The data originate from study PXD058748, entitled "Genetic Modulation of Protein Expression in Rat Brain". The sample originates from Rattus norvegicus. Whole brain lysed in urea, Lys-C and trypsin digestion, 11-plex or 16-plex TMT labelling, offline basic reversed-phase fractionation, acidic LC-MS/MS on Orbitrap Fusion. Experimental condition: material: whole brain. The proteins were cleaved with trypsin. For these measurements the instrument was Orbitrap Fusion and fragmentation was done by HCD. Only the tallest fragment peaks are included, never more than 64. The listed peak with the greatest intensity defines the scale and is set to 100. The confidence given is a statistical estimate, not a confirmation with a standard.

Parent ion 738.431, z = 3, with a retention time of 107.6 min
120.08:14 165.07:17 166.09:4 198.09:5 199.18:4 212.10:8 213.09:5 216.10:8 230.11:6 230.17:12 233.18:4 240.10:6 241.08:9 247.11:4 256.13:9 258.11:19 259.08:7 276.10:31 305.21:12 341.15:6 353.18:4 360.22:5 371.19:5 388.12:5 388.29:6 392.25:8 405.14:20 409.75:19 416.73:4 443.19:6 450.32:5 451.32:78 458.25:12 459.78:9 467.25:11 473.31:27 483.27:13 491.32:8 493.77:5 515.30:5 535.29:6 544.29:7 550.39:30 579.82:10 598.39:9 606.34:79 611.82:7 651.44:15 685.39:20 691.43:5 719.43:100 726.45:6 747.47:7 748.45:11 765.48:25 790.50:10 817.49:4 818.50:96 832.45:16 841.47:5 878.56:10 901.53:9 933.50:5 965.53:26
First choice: [+304.2071]-SVDLVM[+15.9949]QELINTVK[+304.2071]
Assignment confidence: very high, 99%
Elemental formula: C85[13C]14H171N19[15N]4O30S
Cleavages seen: 11 of 13
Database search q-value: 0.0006
Observed mass: 2212.271 Da
Ions assigned: int(NT-H2O) at 198.09; int(NT) at 216.10; int(QE-CO) at 230.11; int(QE-H2O) at 240.10; int(VM[+15.9949]) at 247.11; int(QE) at 258.11; int(M[+15.9949]Q) at 276.10; intact tag at 305.21; int(QEL-H2O) at 353.18; int(QEL) at 371.19; b1 at 392.25; int(M[+15.9949]QE) at 405.14; y1 at 451.32; b2-H2O at 473.31; b2 at 491.32; y2 at 550.39; b3 at 606.34; y3 at 651.44; a4 at 691.43; b4 at 719.43; y4-H2O at 747.47; y4-NH3 at 748.45; y4 at 765.48; a5 at 790.50; b5 at 818.50; y5 at 878.56; b6-CH4SO at 901.53; b6 at 965.53